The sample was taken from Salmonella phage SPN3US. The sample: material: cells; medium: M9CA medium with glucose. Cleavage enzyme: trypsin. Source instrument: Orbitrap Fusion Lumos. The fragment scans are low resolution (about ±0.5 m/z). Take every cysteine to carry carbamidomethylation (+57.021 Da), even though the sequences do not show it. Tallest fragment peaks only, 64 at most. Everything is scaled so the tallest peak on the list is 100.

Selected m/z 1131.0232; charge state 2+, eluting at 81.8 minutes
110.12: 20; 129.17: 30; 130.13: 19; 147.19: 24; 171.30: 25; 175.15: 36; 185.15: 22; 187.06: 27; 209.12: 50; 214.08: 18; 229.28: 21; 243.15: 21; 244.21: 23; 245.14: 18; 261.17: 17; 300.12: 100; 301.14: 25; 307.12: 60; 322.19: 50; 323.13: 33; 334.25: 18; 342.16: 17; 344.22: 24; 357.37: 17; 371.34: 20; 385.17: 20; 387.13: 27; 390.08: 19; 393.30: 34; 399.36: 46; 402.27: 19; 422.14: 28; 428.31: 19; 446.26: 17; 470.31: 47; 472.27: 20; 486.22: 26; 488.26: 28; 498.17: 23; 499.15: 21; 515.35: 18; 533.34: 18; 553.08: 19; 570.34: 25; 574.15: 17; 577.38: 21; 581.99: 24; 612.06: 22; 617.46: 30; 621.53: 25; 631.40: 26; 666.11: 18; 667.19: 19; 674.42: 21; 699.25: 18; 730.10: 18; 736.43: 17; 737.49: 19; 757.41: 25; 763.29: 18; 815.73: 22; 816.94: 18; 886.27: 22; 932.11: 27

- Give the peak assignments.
  110.12 [imm H], 129.17 [y1-H2O], 147.19 [y1], 187.06 [b2], 300.12 [b3], 307.12 [y2], 371.34 [a4], 399.36 [b4], 422.14 [y3], 470.31 [b5], 617.46 [b6], 666.11 [y5], 932.11 [y15++]

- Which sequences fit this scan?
    DALVAFLEQHQETLDEDCK (confidence 99%)

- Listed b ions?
  b2, b3, b4, b5 and b6.

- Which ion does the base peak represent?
  m/z 300.12: b3, the first 3 residues (DAL), charge 1+.